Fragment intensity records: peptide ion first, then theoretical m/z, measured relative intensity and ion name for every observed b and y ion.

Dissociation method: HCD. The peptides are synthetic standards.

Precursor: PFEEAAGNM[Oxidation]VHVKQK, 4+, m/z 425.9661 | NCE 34
pic 147.113 intensité 30.0 [y1]
pic 245.128 intensité 71.7 [b2]
pic 275.171 intensité 19.3 [y2]
pic 320.200 intensité 6.3 [y5 2+]
pic 369.735 intensité 6.7 [y6 2+]
pic 374.171 intensité 83.8 [b3]
pic 376.538 intensité 1.5 [y10 3+]
pic 400.217 intensité 3.1 [y11 3+]
pic 403.266 intensité 34.7 [y3]
pic 443.252 intensité 12.7 [y7 2+]
pic 476.231 intensité 3.0 [b13 3+]
pic 500.274 intensité 15.8 [y8 2+]
pic 502.335 intensité 20.3 [y4]
pic 503.214 intensité 100.0 [b4]
pic 528.785 intensité 68.6 [y9 2+]
pic 564.303 intensité 27.8 [y10 2+]
pic 574.251 intensité 51.3 [b5]
pic 599.822 intensité 3.4 [y11 2+]
pic 639.394 intensité 41.0 [y5]
pic 738.462 intensité 16.1 [y6]
pic 885.497 intensité 1.8 [y7]

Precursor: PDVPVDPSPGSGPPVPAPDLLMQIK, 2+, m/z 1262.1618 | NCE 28
pic 147.113 intensité 2.5 [y1]
pic 213.087 intensité 15.6 [b2]
pic 260.197 intensité 4.5 [y2]
pic 312.155 intensité 52.4 [b3]
pic 388.255 intensité 8.6 [y3]
pic 409.208 intensité 7.1 [b4]
pic 508.277 intensité 16.9 [b5]
pic 519.296 intensité 13.2 [y4]
pic 623.304 intensité 100.0 [b6]
pic 632.380 intensité 6.5 [y5]
pic 709.907 intensité 4.1 [y13 2+]
pic 720.356 intensité 3.4 [b7]
pic 745.464 intensité 11.0 [y6]
pic 807.388 intensité 29.5 [b8]
pic 858.971 intensité 30.1 [y17 2+]
pic 951.014 intensité 89.6 [y19 2+]
pic 957.544 intensité 25.8 [y8]
pic 961.463 intensité 4.4 [b10]
pic 1008.527 intensité 11.5 [y20 2+]
pic 1048.495 intensité 9.0 [b11]
pic 1105.516 intensité 17.9 [b12]
pic 1106.588 intensité 92.4 [y22 2+]
pic 1125.634 intensité 79.8 [y10]
pic 1156.122 intensité 19.3 [y23 2+]
pic 1321.755 intensité 8.3 [y12]
pic 1398.690 intensité 44.6 [b15]
pic 1418.808 intensité 27.1 [y13]
pic 1475.829 intensité 15.6 [y14]
pic 1562.861 intensité 4.8 [y15]
pic 1566.780 intensité 10.2 [b17]
pic 1716.935 intensité 31.1 [y17]
pic 1901.020 intensité 32.3 [y19]

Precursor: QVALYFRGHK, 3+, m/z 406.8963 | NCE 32
pic 147.113 intensité 86.0 [y1]
pic 228.134 intensité 6.7 [b2]
pic 284.172 intensité 7.3 [y2]
pic 299.171 intensité 2.0 [b3]
pic 322.685 intensité 11.3 [y5 2+]
pic 341.193 intensité 10.2 [y3]
pic 404.217 intensité 92.2 [y6 2+]
pic 439.748 intensité 1.1 [b7 2+]
pic 460.759 intensité 58.6 [y7 2+]
pic 468.259 intensité 13.2 [b8 2+]
pic 496.277 intensité 64.6 [y8 2+]
pic 497.294 intensité 23.0 [y4]
pic 536.788 intensité 29.4 [b9 2+]
pic 545.811 intensité 2.9 [y9 2+]
pic 644.363 intensité 60.0 [y5]
pic 807.426 intensité 100.0 [y6]
pic 920.510 intensité 10.5 [y7]
pic 991.547 intensité 3.6 [y8]

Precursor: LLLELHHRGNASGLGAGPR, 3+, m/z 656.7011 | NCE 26
pic 175.119 intensité 12.3 [y1]
pic 227.175 intensité 19.2 [b2]
pic 469.302 intensité 9.1 [b4]
pic 506.806 intensité 9.3 [b8 2+]
pic 556.800 intensité 16.3 [y12 2+]
pic 625.329 intensité 35.6 [y13 2+]
pic 693.859 intensité 66.4 [y14 2+]
pic 750.401 intensité 35.0 [y15 2+]
pic 785.426 intensité 8.6 [y9]
pic 814.922 intensité 45.4 [y16 2+]
pic 871.464 intensité 100.0 [y17 2+]
pic 956.491 intensité 12.5 [y11]

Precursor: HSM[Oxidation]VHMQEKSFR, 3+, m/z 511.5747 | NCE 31
pic 175.119 intensité 46.1 [y1]
pic 225.098 intensité 40.1 [b2]
pic 304.634 intensité 48.1 [b5 2+]
pic 370.154 intensité 13.9 [b6 2+]
pic 409.219 intensité 30.7 [y3]
pic 434.184 intensité 12.6 [b7 2+]
pic 463.232 intensité 63.0 [y7 2+]
pic 471.202 intensité 20.7 [b4]
pic 498.705 intensité 13.6 [b8 2+]
pic 531.761 intensité 51.3 [y8 2+]
pic 537.314 intensité 44.3 [y4]
pic 581.295 intensité 27.6 [y9 2+]
pic 608.261 intensité 38.1 [b5]
pic 654.813 intensité 31.1 [y10 2+]
pic 698.329 intensité 100.0 [y11 2+]
pic 794.416 intensité 64.8 [y6]
pic 925.456 intensité 48.8 [y7]
pic 1062.515 intensité 12.6 [y8]

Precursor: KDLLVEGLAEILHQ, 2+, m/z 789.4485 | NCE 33
pic 147.076 intensité 100.0 [y1]
pic 244.129 intensité 24.8 [b2]
pic 284.135 intensité 60.6 [y2]
pic 357.213 intensité 18.2 [b3]
pic 397.219 intensité 18.8 [y3]
pic 470.297 intensité 16.6 [b4]
pic 505.269 intensité 8.4 [y9 2+]
pic 510.303 intensité 8.4 [y4]
pic 569.366 intensité 14.9 [b5]
pic 639.346 intensité 3.7 [y5]
pic 698.408 intensité 10.2 [b6]
pic 710.383 intensité 10.2 [y6]
pic 716.414 intensité 13.8 [b13 2+]
pic 755.430 intensité 6.5 [b7]
pic 823.467 intensité 3.7 [y7]
pic 868.514 intensité 6.8 [b8]
pic 880.489 intensité 19.1 [y8]
pic 939.551 intensité 3.4 [b9]
pic 1009.531 intensité 24.1 [y9]
pic 1068.594 intensité 11.8 [b10]
pic 1108.600 intensité 52.7 [y10]
pic 1181.678 intensité 9.7 [b11]
pic 1221.684 intensité 29.7 [y11]
pic 1294.762 intensité 9.5 [b12]
pic 1334.768 intensité 8.8 [y12]
pic 1431.821 intensité 4.6 [b13]
pic 1449.795 intensité 8.5 [y13]

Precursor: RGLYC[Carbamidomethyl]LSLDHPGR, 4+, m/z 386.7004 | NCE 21
pic 175.119 intensité 8.7 [y1]
pic 233.630 intensité 7.6 [y4 2+]
pic 291.143 intensité 13.1 [y5 2+]
pic 298.831 intensité 3.3 [y8 3+]
pic 325.658 intensité 10.2 [b5 2+]
pic 327.214 intensité 42.3 [b3]
pic 329.193 intensité 25.9 [y3]
pic 347.685 intensité 20.7 [y6 2+]
pic 352.175 intensité 2.5 [y9 3+]
pic 382.200 intensité 14.2 [b6 2+]
pic 391.201 intensité 100.0 [y7 2+]
pic 447.743 intensité 73.0 [y8 2+]
pic 466.252 intensité 17.8 [y4]
pic 490.277 intensité 58.2 [b4]
pic 527.759 intensité 12.4 [y9 2+]
pic 581.279 intensité 18.8 [y5]
pic 650.308 intensité 35.6 [b5]
pic 694.363 intensité 3.8 [y6]
pic 781.395 intensité 7.9 [y7]

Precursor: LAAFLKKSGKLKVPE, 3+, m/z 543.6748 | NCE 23
pic 148.060 intensité 69.7 [y1]
pic 185.128 intensité 50.1 [b2]
pic 245.113 intensité 86.3 [y2]
pic 256.166 intensité 16.3 [b3]
pic 344.182 intensité 6.8 [y3]
pic 357.231 intensité 2.4 [y6 2+]
pic 403.234 intensité 6.6 [b4]
pic 429.258 intensité 10.8 [y8 2+]
pic 493.306 intensité 6.8 [y9 2+]
pic 516.318 intensité 4.0 [b5]
pic 522.832 intensité 15.2 [b10 2+]
pic 557.353 intensité 16.8 [y10 2+]
pic 579.374 intensité 3.1 [b11 2+]
pic 585.361 intensité 8.4 [y5]
pic 613.895 intensité 24.1 [y11 2+]
pic 687.429 intensité 34.3 [y12 2+]
pic 692.956 intensité 71.3 [b13 2+]
pic 722.948 intensité 100.0 [y13 2+]
pic 758.466 intensité 30.1 [y14 2+]
pic 772.508 intensité 2.7 [b7]

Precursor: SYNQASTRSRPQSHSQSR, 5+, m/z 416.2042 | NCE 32
pic 175.119 intensité 10.2 [y1]
pic 251.103 intensité 7.2 [b2]
pic 262.151 intensité 15.3 [y2]
pic 307.654 intensité 5.3 [y5 2+]
pic 390.210 intensité 12.8 [y3]
pic 463.726 intensité 13.4 [y8 2+]
pic 477.242 intensité 44.2 [y4]
pic 505.257 intensité 39.0 [y13 3+]
pic 528.937 intensité 100.0 [y14 3+]
pic 571.623 intensité 69.4 [y15 3+]
pic 585.292 intensité 8.5 [y10 2+]
pic 609.637 intensité 38.8 [y16 3+]
pic 614.300 intensité 5.8 [y5]
pic 926.444 intensité 4.1 [y8]

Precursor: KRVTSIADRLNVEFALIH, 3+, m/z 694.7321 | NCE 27
pic 156.077 intensité 100.0 [y1]
pic 269.161 intensité 15.5 [y2]
pic 285.203 intensité 1.7 [b2]
pic 382.245 intensité 2.7 [y3]
pic 453.282 intensité 0.7 [y4]
pic 514.304 intensité 1.8 [b9 2+]
pic 600.350 intensité 1.7 [y5]
pic 606.348 intensité 3.8 [y10 2+]
pic 677.402 intensité 1.0 [b12 2+]
pic 741.923 intensité 8.5 [b13 2+]
pic 815.457 intensité 5.9 [b14 2+]
pic 850.976 intensité 24.2 [b15 2+]
pic 871.500 intensité 4.2 [b8]
pic 899.497 intensité 4.3 [y16 2+]
pic 907.518 intensité 61.2 [b16 2+]
pic 964.060 intensité 82.3 [b17 2+]

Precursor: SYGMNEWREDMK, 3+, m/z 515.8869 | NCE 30
pic 147.113 intensité 14.3 [y1]
pic 251.103 intensité 10.0 [b2]
pic 278.153 intensité 34.9 [y2]
pic 308.124 intensité 4.8 [b3]
pic 393.180 intensité 1.1 [y3]
pic 432.705 intensité 2.4 [y6 2+]
pic 522.223 intensité 0.8 [y4]
pic 554.248 intensité 11.0 [y8 2+]
pic 619.768 intensité 6.3 [y9 2+]
pic 648.279 intensité 100.0 [y10 2+]
pic 678.324 intensité 2.9 [y5]
pic 729.811 intensité 7.0 [y11 2+]
pic 864.403 intensité 6.7 [y6]
pic 993.446 intensité 3.6 [y7]
pic 1107.489 intensité 6.5 [y8]

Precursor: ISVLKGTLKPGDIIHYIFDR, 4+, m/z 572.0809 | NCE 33
pic 175.119 intensité 19.1 [y1]
pic 201.123 intensité 25.5 [b2]
pic 290.146 intensité 2.0 [y2]
pic 300.192 intensité 12.2 [b3]
pic 357.184 intensité 1.8 [y5 2+]
pic 413.276 intensité 4.1 [b4]
pic 425.714 intensité 33.6 [y6 2+]
pic 437.214 intensité 21.2 [y3]
pic 449.235 intensité 45.7 [y11 3+]
pic 482.256 intensité 4.0 [y7 2+]
pic 491.933 intensité 1.8 [y12 3+]
pic 524.987 intensité 5.3 [b15 3+]
pic 538.798 intensité 9.4 [y8 2+]
pic 550.298 intensité 28.1 [y4]
pic 563.310 intensité 1.3 [y14 3+]
pic 579.342 intensité 3.1 [b16 3+]
pic 582.318 intensité 10.7 [y15 3+]
pic 596.311 intensité 4.5 [y9 2+]
pic 605.364 intensité 6.9 [b12 2+]
pic 617.036 intensité 2.2 [b17 3+]
pic 624.822 intensité 13.7 [y10 2+]
pic 625.016 intensité 33.3 [y16 3+]
pic 661.906 intensité 8.3 [b13 2+]
pic 662.711 intensité 37.1 [y17 3+]
pic 673.349 intensité 100.0 [y11 2+]
pic 695.733 intensité 27.0 [y18 3+]
pic 699.440 intensité 13.3 [b7]
pic 713.362 intensité 50.2 [y5]
pic 718.448 intensité 4.8 [b14 2+]
pic 724.744 intensité 76.4 [y19 3+]
pic 737.396 intensité 13.0 [y12 2+]
pic 786.977 intensité 5.9 [b15 2+]
pic 793.938 intensité 2.8 [y13 2+]
pic 812.524 intensité 9.8 [b8]
pic 844.462 intensité 2.8 [y14 2+]
pic 850.421 intensité 30.7 [y6]
pic 872.973 intensité 15.9 [y15 2+]
pic 937.020 intensité 9.6 [y16 2+]
pic 940.619 intensité 3.3 [b9]
pic 963.505 intensité 9.4 [y7]
pic 993.562 intensité 3.7 [y17 2+]
pic 1076.589 intensité 2.1 [y8]
pic 1248.637 intensité 2.4 [y10]
pic 1322.804 intensité 2.0 [b13]
pic 1345.690 intensité 8.9 [y11]

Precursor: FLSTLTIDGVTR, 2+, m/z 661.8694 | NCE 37
pic 175.119 intensité 17.9 [y1]
pic 261.160 intensité 41.5 [b2]
pic 276.167 intensité 5.7 [y2]
pic 348.192 intensité 4.3 [b3]
pic 375.235 intensité 3.3 [y3]
pic 432.257 intensité 100.0 [y4]
pic 449.239 intensité 1.4 [b4]
pic 547.283 intensité 27.2 [y5]
pic 660.367 intensité 24.9 [y6]
pic 761.415 intensité 70.8 [y7]
pic 874.499 intensité 27.1 [y8]
pic 975.547 intensité 18.9 [y9]
pic 1062.579 intensité 76.9 [y10]
pic 1175.663 intensité 4.5 [y11]

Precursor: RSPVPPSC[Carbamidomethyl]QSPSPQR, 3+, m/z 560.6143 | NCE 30
pic 175.119 intensité 4.8 [y1]
pic 200.619 intensité 2.2 [y3 2+]
pic 244.135 intensité 1.8 [y4 2+]
pic 244.140 intensité 1.8 [b2]
pic 269.161 intensité 10.1 [b5 2+]
pic 292.661 intensité 12.4 [y5 2+]
pic 303.178 intensité 0.7 [y2]
pic 317.687 intensité 3.7 [b6 2+]
pic 336.177 intensité 2.5 [y6 2+]
pic 341.193 intensité 0.6 [b3]
pic 361.203 intensité 0.8 [b7 2+]
pic 400.230 intensité 8.2 [y3]
pic 440.262 intensité 100.0 [b4]
pic 480.222 intensité 2.1 [y8 2+]
pic 487.262 intensité 6.1 [y4]
pic 505.248 intensité 4.0 [b9 2+]
pic 537.314 intensité 3.1 [b5]
pic 548.764 intensité 9.9 [b10 2+]
pic 572.264 intensité 3.5 [y10 2+]
pic 584.315 intensité 58.1 [y5]
pic 620.791 intensité 35.6 [y11 2+]
pic 671.347 intensité 29.8 [y6]
pic 721.399 intensité 12.2 [b7]
pic 799.406 intensité 14.1 [y7]
pic 881.430 intensité 6.0 [b8]
pic 959.436 intensité 6.3 [y8]
pic 1009.488 intensité 3.7 [b9]
pic 1046.468 intensité 5.0 [y9]
pic 1096.520 intensité 4.8 [b10]
pic 1143.521 intensité 5.3 [y10]